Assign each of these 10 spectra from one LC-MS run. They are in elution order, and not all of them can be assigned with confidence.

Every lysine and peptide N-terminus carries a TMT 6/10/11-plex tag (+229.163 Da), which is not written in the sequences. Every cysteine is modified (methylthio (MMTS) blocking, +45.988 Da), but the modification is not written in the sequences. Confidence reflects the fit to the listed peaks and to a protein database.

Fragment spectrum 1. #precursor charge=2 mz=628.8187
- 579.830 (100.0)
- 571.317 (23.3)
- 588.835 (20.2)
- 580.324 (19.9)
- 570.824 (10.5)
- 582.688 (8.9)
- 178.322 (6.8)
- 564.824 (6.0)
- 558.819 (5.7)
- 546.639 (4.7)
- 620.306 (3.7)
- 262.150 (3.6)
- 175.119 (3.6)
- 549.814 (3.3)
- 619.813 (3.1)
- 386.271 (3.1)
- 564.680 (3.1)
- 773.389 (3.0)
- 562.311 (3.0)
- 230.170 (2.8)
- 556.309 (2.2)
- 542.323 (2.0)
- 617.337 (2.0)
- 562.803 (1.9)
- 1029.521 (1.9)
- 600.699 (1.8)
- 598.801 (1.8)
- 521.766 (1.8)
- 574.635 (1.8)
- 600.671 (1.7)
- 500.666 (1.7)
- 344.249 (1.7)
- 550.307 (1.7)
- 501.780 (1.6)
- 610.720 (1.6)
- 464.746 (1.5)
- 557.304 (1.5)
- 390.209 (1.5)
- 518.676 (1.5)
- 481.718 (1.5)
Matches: {"RS(+79.97)SNLQSR": "about even, 50%", "RSS(+79.97)NLQSR": "about even, 50%"}
Fragment annotation for the first candidate: 579.83 parent-H3PO4++; 620.31 parent-NH3++; 262.15 y2+; 175.12 y1+; 619.81 parent-H2O++; 386.27 b1+; 773.39 y7-H3PO4+; 230.17 tag ion; 542.32 b3-H3PO4+; 617.34 y5+; 390.21 y3+

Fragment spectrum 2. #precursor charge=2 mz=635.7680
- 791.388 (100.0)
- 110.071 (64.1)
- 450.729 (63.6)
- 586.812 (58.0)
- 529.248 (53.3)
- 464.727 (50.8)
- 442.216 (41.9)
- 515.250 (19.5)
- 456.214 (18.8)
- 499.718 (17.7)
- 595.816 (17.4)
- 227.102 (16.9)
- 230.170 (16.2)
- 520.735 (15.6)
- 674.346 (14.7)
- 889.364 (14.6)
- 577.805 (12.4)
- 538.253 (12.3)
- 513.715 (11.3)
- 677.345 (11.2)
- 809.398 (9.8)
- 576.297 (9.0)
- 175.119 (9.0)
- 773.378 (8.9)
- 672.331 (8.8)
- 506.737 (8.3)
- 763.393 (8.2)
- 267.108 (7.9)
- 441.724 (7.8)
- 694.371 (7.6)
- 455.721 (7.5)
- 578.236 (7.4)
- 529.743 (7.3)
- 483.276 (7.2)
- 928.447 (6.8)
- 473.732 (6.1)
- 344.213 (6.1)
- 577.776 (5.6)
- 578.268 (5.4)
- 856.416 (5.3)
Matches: {"NYS(+79.97)TNHEP": "more likely than not, 80%", "NYST(+79.97)NHEP": "less likely, 20%"}
Fragment annotation for the first candidate: 791.39 b5-H3PO4+; 110.07 imm(H); 529.25 b7-H3PO4++; 464.73 b6-H3PO4++; 227.10 y2-H2O+; 230.17 tag ion; 889.36 b5+; 513.72 b6++; 677.35 b4-H3PO4+; 576.30 b3-H3PO4+; 267.11 HE internal; 578.24 b7++; 928.45 b6-H3PO4+; 344.21 b1+

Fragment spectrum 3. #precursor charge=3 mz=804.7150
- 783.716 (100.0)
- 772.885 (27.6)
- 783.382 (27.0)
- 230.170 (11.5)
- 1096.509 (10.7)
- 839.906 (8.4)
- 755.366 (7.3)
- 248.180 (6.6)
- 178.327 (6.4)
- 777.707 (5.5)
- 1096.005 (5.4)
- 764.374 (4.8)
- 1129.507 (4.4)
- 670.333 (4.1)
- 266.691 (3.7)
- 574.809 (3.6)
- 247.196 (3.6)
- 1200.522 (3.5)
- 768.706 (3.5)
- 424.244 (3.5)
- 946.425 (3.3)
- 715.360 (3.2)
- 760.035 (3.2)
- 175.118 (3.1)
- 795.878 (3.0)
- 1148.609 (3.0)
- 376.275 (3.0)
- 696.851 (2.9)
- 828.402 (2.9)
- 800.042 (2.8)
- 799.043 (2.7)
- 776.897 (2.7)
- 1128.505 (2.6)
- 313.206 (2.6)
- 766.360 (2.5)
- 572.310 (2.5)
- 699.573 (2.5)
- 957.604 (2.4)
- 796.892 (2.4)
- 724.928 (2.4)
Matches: {"M(+15.99)QNDSAENETAEGEEKR": "highly likely, 90%"}
Fragment annotation: 783.38 parent-CH4SO+++; 230.17 tag ion; 839.91 y13++; 670.33 b4-CH4SO+; 266.69 y2++; 574.81 y8++; 424.24 y5++; 175.12 y1+; 1148.61 y8+; 828.40 b6-CH4SO+; 799.04 parent-NH3+++

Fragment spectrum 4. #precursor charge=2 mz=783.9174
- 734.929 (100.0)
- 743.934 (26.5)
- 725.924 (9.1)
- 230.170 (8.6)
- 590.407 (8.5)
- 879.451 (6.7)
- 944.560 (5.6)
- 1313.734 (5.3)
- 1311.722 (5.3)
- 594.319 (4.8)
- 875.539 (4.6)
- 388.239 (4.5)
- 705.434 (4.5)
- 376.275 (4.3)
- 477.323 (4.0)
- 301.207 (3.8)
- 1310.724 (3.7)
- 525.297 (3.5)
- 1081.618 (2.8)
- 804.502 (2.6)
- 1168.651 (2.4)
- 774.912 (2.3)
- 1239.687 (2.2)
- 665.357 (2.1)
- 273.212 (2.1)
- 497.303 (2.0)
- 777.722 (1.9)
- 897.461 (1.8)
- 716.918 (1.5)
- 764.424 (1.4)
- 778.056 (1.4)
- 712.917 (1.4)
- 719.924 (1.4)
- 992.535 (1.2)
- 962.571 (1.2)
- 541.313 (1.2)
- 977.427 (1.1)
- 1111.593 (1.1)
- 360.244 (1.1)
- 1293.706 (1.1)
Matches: {"ASHS(+79.97)AVDITK": "almost certain, 99%"}
Fragment annotation: 734.93 parent-H3PO4++; 230.17 tag ion; 590.41 y3+; 879.45 b7-H3PO4+; 944.56 y7-H3PO4+; 594.32 b4-H3PO4+; 875.54 y6+; 388.24 b2+; 705.43 y4+; 376.28 y1+; 477.32 y2+; 301.21 b1+; 525.30 b3+; 1081.62 y8-H3PO4+; 804.50 y5+; 1168.65 y9-H3PO4+; 774.91 parent-H2O++; 665.36 b5-H3PO4+; 273.21 a1+; 497.30 a3+; 764.42 b6-H3PO4+; 992.54 b8-H3PO4+; 541.31 y8-H3PO4++; 977.43 b7+; 360.24 a2+

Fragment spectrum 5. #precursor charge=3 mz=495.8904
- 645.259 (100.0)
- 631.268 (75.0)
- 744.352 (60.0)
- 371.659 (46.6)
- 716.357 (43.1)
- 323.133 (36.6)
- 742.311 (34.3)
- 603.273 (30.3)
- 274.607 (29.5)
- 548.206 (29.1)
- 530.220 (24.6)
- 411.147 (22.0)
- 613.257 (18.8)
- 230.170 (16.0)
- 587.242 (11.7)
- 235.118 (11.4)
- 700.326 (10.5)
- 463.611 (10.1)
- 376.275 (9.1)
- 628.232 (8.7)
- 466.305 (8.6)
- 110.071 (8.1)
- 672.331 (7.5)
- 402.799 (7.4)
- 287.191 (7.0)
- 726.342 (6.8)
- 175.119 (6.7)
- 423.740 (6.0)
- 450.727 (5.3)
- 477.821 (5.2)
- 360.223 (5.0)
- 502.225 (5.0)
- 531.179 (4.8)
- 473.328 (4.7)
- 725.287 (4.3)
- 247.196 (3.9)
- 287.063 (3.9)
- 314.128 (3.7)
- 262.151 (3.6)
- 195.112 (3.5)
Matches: {"GY(+79.97)TLPPHCSR": "almost certain, 99%"}
Fragment annotation: 645.26 y5+; 631.27 b3+; 744.35 b4+; 371.66 y6++; 716.36 a4+; 323.13 y5++; 742.31 y6+; 603.27 a3+; 274.61 y4++; 548.21 y4+; 530.22 b2+; 411.15 y3+; 613.26 b3-H2O+; 230.17 tag ion; 235.12 PH internal; 628.23 y5-NH3+; 110.07 imm(H); 287.19 b1+; 726.34 b4-H2O+; 175.12 y1+; 502.23 a2+; 531.18 y4-NH3+; 725.29 y6-NH3+; 287.06 HC internal; 314.13 y5-H2O++; 262.15 y2+; 195.11 PP internal

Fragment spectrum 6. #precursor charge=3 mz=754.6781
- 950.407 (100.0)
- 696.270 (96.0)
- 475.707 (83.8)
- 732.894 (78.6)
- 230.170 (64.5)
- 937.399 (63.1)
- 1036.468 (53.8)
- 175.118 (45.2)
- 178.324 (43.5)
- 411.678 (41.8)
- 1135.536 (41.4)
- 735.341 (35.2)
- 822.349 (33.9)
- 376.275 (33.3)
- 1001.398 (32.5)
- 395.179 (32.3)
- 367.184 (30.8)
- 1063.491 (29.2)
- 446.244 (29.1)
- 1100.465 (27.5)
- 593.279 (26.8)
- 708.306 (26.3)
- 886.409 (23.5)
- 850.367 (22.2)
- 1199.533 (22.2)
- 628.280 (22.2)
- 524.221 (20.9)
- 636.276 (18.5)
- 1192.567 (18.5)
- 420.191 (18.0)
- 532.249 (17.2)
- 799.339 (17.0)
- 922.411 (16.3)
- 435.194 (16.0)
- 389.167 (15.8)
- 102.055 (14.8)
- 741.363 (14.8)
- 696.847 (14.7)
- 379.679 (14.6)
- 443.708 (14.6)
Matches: {"TDM(+15.99)DNQIVVSDYAQM(+15.99)DR": "almost certain, 99%"}
Fragment annotation: 950.41 b6+; 230.17 tag ion; 937.40 y8-CH4SO+; 1036.47 y9-CH4SO+; 175.12 y1+; 1135.54 y10-CH4SO+; 735.34 y6-CH4SO+; 822.35 b5+; 1001.40 y8+; 1063.49 b7+; 446.24 b2+; 1100.47 y9+; 593.28 b3+; 708.31 b4+; 886.41 b6-CH4SO+; 850.37 y7-CH4SO+; 1199.53 y10+; 636.28 y5+; 799.34 y6+; 922.41 a6+

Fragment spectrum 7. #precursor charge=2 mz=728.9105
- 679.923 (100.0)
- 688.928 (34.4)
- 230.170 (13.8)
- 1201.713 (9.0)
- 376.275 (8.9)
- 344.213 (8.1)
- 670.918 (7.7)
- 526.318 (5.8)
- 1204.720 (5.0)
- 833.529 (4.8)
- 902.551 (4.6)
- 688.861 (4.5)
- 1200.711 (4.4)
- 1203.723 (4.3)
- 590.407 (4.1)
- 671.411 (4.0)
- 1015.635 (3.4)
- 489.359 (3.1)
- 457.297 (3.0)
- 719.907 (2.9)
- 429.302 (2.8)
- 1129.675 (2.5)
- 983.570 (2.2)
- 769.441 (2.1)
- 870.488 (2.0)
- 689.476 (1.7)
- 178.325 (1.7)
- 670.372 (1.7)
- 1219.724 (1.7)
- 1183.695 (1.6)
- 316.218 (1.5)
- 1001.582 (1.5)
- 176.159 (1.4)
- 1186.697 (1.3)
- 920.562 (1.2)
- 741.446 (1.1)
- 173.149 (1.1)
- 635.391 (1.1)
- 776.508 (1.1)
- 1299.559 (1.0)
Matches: {"NIS(+79.97)GSVTLK": "almost certain, 99%"}
Fragment annotation: 679.92 parent-H3PO4++; 230.17 tag ion; 376.28 y1+; 344.21 b1+; 526.32 b3-H3PO4+; 833.53 y6+; 902.55 y7-H3PO4+; 590.41 y3+; 1015.64 y8-H3PO4+; 489.36 y2+; 457.30 b2+; 719.91 parent-H2O++; 429.30 a2+; 983.57 b8-H3PO4+; 769.44 b6-H3PO4+; 870.49 b7-H3PO4+; 689.48 y4+; 670.37 b5-H3PO4+; 316.22 a1+; 776.51 y5+

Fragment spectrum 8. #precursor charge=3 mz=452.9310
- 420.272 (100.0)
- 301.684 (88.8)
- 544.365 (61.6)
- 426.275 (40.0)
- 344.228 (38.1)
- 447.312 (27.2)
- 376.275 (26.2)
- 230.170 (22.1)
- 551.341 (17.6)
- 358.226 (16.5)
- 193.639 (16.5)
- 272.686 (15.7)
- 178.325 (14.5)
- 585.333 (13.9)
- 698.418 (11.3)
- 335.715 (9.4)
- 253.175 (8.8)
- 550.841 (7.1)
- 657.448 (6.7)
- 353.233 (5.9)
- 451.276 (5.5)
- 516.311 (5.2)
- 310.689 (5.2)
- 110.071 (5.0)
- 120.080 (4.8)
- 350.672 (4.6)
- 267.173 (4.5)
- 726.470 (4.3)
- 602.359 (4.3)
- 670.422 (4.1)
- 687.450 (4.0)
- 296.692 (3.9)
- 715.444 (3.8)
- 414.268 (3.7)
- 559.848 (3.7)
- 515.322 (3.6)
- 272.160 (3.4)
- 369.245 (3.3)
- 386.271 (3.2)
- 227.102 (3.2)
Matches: {"RFS(+79.97)LPAK": "almost certain, 99%"}
Fragment annotation: 420.27 parent-H3PO4+++; 301.68 b3-H3PO4++; 544.37 y3+; 447.31 y2+; 376.28 y1+; 230.17 tag ion; 358.23 b4-H3PO4++; 193.64 b1++; 272.69 y3++; 657.45 y4+; 516.31 b2-NH3+; 120.08 imm(F); 350.67 b3++; 267.17 b2++; 726.47 y5-H3PO4+; 602.36 b3-H3PO4+; 715.44 b4-H3PO4+; 386.27 b1+

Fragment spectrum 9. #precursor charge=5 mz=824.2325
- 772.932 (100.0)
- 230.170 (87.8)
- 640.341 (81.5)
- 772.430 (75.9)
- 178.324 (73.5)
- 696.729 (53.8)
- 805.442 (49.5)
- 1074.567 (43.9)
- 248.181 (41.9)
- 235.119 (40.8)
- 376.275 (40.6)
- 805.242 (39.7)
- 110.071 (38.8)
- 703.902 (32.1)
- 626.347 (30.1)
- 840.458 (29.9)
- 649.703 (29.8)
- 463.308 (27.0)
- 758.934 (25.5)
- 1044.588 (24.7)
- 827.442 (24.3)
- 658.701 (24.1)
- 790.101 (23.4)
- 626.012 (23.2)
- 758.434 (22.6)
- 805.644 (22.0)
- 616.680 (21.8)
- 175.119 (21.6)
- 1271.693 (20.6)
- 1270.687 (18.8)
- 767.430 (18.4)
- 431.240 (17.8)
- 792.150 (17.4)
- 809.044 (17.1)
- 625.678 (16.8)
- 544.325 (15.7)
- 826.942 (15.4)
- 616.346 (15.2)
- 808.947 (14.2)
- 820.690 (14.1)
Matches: {"GDGLVAPRPGSVAHPPHVIPNS(+79.97)PPSTPVPHSLPPSPSR": "more likely than not, 80%"}
Fragment annotation: 772.93 b14++ isotope; 230.17 tag ion; 640.34 y6+; 772.43 b14++; 1074.57 y10+; 110.07 imm(H); 703.90 b13++; 626.35 b17+++ 2nd isotope; 840.46 y8+; 827.44 y16++ isotope; 658.70 b18+++; 626.01 b17+++ isotope; 175.12 y1+; 1271.69 y12+ isotope; 1270.69 y12+; 431.24 PPHV internal; 625.68 b17+++; 544.33 PPHVI internal; 826.94 y16++

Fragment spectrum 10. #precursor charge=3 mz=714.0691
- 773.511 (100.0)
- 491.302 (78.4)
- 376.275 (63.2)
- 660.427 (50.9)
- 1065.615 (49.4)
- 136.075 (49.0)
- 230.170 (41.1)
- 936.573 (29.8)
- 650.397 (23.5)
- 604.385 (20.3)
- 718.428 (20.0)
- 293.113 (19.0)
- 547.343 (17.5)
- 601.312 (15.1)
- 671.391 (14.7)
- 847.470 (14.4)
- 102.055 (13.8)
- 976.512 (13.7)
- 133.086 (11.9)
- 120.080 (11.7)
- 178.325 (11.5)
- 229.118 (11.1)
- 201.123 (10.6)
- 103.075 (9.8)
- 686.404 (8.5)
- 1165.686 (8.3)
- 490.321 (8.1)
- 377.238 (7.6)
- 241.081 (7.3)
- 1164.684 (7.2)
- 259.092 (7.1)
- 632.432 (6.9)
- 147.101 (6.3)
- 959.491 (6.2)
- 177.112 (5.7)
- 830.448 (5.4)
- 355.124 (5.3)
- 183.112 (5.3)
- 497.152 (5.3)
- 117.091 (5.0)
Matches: {"FLGLLYEVEENIDK": "almost certain, 99%"}
Fragment annotation: 773.51 b5+; 491.30 y2+; 376.28 y1+; 660.43 b4+; 1065.62 b7+; 136.08 imm(Y); 230.17 tag ion; 936.57 b6+; 604.39 y3+; 718.43 y4+; 293.11 YE internal; 547.34 b3+; 847.47 y5+; 102.06 imm(E); 976.51 y6+; 120.08 imm(F); 229.12 EV internal; 201.12 EV-CO internal; 1165.69 b8+ isotope; 490.32 b2+; 377.24 b1+; 241.08 EE-H2O internal; 1164.68 b8+; 259.09 EE internal; 632.43 a4+; 959.49 y6-NH3+; 830.45 y5-NH3+

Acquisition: Species sampled: Mus musculus. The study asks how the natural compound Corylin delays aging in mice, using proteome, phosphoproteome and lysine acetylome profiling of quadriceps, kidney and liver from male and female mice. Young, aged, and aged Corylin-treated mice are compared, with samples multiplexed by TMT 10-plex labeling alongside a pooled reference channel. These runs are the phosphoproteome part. Sample conditions: strain: C57BL/6J; material: quadriceps muscle; extract: TiO2 phosphopeptide enrichment (acetyl-lysine flow-through); sex: female; mixed groups: young, aged, aged + Corylin, pooled reference. Protein cleavage by trypsin. The data come from Orbitrap Fusion Lumos.